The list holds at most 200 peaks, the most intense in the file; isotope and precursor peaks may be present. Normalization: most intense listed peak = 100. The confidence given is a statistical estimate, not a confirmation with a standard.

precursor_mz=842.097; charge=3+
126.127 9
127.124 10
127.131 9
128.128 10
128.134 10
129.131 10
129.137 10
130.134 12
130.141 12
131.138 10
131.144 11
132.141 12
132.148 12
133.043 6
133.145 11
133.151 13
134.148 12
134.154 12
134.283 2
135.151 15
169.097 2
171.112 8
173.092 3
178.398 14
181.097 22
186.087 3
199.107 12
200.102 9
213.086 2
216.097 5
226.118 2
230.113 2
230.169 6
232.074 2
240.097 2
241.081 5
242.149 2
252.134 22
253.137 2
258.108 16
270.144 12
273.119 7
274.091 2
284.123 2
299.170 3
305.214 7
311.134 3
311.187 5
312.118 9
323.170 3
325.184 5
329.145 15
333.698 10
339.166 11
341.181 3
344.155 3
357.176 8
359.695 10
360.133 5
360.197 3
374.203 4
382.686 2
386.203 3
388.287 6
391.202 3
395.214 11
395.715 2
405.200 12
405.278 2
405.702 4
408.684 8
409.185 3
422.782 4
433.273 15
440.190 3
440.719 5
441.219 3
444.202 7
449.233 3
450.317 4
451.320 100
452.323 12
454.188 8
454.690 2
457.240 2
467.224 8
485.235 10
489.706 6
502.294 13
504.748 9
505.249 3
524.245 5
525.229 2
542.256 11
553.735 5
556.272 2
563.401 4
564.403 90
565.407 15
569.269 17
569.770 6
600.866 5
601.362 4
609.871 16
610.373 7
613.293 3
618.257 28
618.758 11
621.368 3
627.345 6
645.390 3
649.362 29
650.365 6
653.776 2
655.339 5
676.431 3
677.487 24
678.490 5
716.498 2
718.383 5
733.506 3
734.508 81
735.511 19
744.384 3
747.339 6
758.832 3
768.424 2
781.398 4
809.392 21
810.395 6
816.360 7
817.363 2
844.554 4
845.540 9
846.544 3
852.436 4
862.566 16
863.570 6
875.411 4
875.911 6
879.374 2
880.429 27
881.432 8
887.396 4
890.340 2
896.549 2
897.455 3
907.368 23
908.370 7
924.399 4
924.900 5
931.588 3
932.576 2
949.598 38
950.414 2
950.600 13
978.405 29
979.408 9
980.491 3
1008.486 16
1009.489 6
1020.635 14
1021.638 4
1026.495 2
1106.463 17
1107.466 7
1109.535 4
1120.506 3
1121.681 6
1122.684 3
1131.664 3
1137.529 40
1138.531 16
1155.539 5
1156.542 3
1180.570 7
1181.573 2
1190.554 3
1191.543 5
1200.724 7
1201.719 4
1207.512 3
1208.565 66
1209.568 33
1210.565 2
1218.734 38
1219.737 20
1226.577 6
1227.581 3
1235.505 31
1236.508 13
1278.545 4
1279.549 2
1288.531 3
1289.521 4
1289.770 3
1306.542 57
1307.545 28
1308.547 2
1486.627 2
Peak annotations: {"451.320": "y1+", "564.403": "y2+", "734.508": "y4+", "1208.565": "b8-H3PO4+", "1306.542": "b8+", "1137.529": "b7-H3PO4+", "949.598": "y6+", "1218.734": "y9+", "1209.568": "b8-H3PO4+ 13C", "1235.505": "b7+", "978.405": "b5+", "649.362": "b3-H3PO4+", "1307.545": "b8+ 13C", "880.429": "b5-H3PO4+", "677.487": "y3+", "907.368": "b4+", "252.134": "int APT-H2O", "181.097": "int PT-H2O", "809.392": "b4-H3PO4+", "1219.737": "y9+ 13C", "735.511": "y4+ 13C", "1106.463": "b6+", "862.566": "y5+", "258.108": "int QE", "609.871": "y9++", "1008.486": "b6-H3PO4+", "1138.531": "b7-H3PO4+ 13C", "433.273": "b1+", "565.407": "y2+ 13C", "135.151": "reporter ion", "329.145": "int AQE", "1020.635": "y7+", "502.294": "b2-H3PO4+", "1236.508": "b7+ 13C", "950.600": "y6+ 13C", "133.151": "reporter ion", "130.134": "reporter ion", "134.154": "reporter ion", "134.148": "reporter ion", "270.144": "int APT", "132.148": "reporter ion", "132.141": "reporter ion", "199.107": "int PT", "452.323": "y1+ 13C", "130.141": "reporter ion", "131.144": "reporter ion", "542.256": "int PTASQG", "133.145": "reporter ion", "128.128": "reporter ion", "129.131": "reporter ion", "131.138": "reporter ion", "127.124": "reporter ion", "485.235": "int PTASQ", "128.134": "reporter ion", "129.137": "reporter ion", "979.408": "b5+ 13C", "126.127": "reporter ion", "200.102": "int AQ", "845.540": "y5-NH3+", "127.131": "reporter ion", "881.432": "b5-H3PO4+ 13C", "357.176": "int PTAS", "171.112": "int GL", "305.214": "whole tag", "273.119": "int SQG", "610.373": "y9++ 13C", "1107.466": "b6+ 13C", "1200.724": "y9-H2O+", "908.370": "b4+ 13C", "650.365": "b3-H3PO4+ 13C", "747.339": "b3+", "810.395": "b4-H3PO4+ 13C", "1121.681": "y8+", "133.043": "C(cam) immonium", "1009.489": "b6-H3PO4+ 13C", "863.570": "y5+ 13C", "678.490": "y3+ 13C", "600.866": "y9-H2O++", "360.133": "int C(cam)AQ", "216.097": "int SQ", "1021.638": "y7+ 13C", "1289.521": "b8-NH3+", "1201.719": "y9-H2O+ 13C", "1278.545": "a8+", "1289.770": "y10+", "299.170": "int QGL", "931.588": "y6-H2O+", "1207.512": "a7+", "311.134": "int AQE-H2O", "846.544": "y5-NH3+ 13C", "341.181": "int APTA", "344.155": "int ASQG", "386.203": "int SQGL", "645.390": "y10++", "186.087": "int QG", "1288.531": "b8-H2O+", "173.092": "int TA", "1122.684": "y8+ 13C", "1210.565": "b8-H3PO4+ 13C2", "950.414": "a5+", "879.374": "a4+", "169.097": "int AP", "240.097": "int QE-H2O", "405.278": "a1+", "232.074": "int C(cam)A", "932.576": "y6-NH3+", "230.113": "int QE-CO", "253.137": "int APT-H2O 13C", "1279.549": "a8+ 13C", "1308.547": "b8+ 13C2", "716.498": "y4-H2O+", "890.340": "b4-NH3+", "1486.627": "b10-H2O+"}
First choice: (tmtpro)-QS(ph)FC(cam)AQEAPTASQGLLK(tmtpro)
Reliability: confident
Theoretical neutral mass: 2523.2690 Da | Bonds covered: 15 of 16 | Source protein: TBC1 domain family member 9B (TBC1D9B, Q66K14)

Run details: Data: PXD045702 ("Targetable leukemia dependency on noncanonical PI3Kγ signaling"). Derived from Homo sapiens. Experimental condition: extract: phosphopeptide enrichment (Fe-NTA). Cleaved with trypsin. Mass spectrometer: Orbitrap Fusion Lumos. Fragmentation method: HCD.